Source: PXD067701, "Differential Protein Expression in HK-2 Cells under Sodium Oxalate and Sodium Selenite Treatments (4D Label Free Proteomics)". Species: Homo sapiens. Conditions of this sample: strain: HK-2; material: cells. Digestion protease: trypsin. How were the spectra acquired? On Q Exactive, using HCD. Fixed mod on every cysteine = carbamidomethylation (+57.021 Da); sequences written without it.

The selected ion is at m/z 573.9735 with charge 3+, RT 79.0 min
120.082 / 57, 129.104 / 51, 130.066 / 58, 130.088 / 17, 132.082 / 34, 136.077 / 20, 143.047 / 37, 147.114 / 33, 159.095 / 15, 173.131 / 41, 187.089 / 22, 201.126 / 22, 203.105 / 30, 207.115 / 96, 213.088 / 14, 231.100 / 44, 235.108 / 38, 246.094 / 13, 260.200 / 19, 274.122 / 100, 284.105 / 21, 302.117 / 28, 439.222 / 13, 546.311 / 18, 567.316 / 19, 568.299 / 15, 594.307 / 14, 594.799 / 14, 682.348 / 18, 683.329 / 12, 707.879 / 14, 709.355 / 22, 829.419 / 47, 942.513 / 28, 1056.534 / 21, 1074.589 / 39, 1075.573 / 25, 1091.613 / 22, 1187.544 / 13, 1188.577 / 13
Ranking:
1) SFAPDKPGGILMMDLK - probable
Modified residues: none
Explained intensity: 32%
Cleavages seen: 5 of 15
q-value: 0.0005
Cleavage: one end was not made by the enzyme
Order taken from the database: S1-F2, P4-K6, P7-D14
Marked peaks: {"a2": 207.115, "imm. F": 120.082, "y1-H2O": 129.104, "y10": 1074.589, "b2": 235.108, "y1": 147.114, "y2": 260.200, "y1-NH3": 130.088, "parent-NH3+++": 568.299, "y13++": 707.879}